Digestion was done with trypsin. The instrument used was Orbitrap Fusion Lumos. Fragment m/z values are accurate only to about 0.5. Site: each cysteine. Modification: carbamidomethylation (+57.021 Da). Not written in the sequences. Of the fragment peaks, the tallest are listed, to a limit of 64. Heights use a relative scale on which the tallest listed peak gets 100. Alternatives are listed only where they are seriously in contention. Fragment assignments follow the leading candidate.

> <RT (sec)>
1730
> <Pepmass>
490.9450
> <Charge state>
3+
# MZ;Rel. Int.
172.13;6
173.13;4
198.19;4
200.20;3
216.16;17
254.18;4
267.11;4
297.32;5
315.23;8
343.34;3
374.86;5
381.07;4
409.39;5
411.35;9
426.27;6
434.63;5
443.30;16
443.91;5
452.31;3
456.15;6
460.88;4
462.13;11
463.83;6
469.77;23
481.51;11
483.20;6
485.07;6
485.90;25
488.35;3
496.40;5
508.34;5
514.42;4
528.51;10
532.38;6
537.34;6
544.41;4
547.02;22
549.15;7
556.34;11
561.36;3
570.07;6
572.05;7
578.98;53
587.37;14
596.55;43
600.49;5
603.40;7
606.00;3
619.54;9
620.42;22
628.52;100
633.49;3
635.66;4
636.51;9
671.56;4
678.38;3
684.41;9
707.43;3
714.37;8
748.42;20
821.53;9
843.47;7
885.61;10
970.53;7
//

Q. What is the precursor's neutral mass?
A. By the relation M = (m/z − 1.00728) × 3, M is 1469.813 Da.

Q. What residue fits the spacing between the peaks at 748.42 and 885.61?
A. The separation is 137.19, consistent with histidine (H) at residue mass 137.06.

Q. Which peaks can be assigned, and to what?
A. b2-H2O+ 198.19; b2+ 216.16; b3+ 315.23; y6++ 374.86; b8++ 426.27; y7++ 443.30; b9++ or y12+++ 462.13; y9++ 528.51; y10++ 578.98; y11-H2O++ 619.54; y5+ 620.42; y11++ 628.52; y6+ 748.42; y7+ 885.61

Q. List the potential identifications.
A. SKVTAVHKANIM[Oxidation]R, 99%